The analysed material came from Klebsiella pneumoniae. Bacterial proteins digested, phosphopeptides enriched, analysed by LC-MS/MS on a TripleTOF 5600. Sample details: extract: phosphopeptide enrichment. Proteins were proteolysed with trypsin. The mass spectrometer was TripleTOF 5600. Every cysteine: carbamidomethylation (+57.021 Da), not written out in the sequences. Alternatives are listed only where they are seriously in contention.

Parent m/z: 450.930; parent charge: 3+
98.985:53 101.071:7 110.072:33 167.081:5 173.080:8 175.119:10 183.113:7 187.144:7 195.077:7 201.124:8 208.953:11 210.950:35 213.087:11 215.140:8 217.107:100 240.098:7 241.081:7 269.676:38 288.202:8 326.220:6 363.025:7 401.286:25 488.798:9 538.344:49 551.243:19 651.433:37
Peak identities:
101.071,a1
110.072,imm(H)
175.119,y1
187.144,int(TL-CO)
215.140,int(TL)
240.098,b2-H2O
241.081,b2-NH3
269.676,y4++
288.202,y2
326.220,y5++
401.286,y3
488.798,y8-H2O++
538.344,y4
651.433,y5
Putative IDs:
* QEVETLLHLIR: 99%
Modified residues: none; Molecular formula: C60H103N17O18; Monoisotopic mass: 1349.7667 Da; Bond coverage: 5 of 10; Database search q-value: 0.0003; Measured neutral mass: 1349.768 Da; Order not fixed by the main ion series: Q1-L6